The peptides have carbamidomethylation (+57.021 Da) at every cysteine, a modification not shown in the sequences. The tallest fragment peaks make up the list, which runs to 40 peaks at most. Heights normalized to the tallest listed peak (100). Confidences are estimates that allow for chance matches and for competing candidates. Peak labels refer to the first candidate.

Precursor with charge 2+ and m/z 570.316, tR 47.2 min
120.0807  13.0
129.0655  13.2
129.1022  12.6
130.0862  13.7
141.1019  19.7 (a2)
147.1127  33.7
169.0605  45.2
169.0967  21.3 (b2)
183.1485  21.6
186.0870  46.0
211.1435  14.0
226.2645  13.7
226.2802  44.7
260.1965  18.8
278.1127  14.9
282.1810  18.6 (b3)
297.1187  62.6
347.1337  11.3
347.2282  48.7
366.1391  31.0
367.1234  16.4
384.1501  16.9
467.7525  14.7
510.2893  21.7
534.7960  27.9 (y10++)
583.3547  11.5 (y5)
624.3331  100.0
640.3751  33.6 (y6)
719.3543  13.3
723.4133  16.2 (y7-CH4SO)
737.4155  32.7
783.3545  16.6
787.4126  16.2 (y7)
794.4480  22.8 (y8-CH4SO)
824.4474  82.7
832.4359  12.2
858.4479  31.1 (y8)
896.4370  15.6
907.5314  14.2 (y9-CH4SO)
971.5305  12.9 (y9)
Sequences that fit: {"APLAM(ox)GPTPLR": "high, 99%"}
Elemental formula: C50H86N14O14S | Monoisotopic mass: 1138.6169 Da | Intensity explained: 23% | Backbone bonds with an ion: 6 of 10 | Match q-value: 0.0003 | Source protein: Kinesin motor domain-containing protein (CHLRE_13g588600v5, A0A2K3D0X3) | Protein positions: 910-920 | Protein's organism: Chlamydomonas reinhardtii | Neutral mass: 1138.617 Da | Residues the ladder does not order: P7-R11

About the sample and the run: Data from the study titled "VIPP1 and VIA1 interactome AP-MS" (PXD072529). Species in the dataset: Synechocystis sp. PCC 6803 and Chlamydomonas reinhardtii. The study identifies interaction partners of the chloroplast protein VIA1 and the thylakoid remodelling factor VIPP1, using FLAG and anti-VIPP1 co-immunoprecipitation with mass spectrometry in Chlamydomonas reinhardtii under standard and high light, in wild type and via1 backgrounds, with bead-only or untagged controls. A FLAG IP of a tagged VIA1 ortholog in Synechocystis sp. PCC 6803 tests conservation. Digestion of the proteins employed trypsin. Precursor fragmentation: HCD.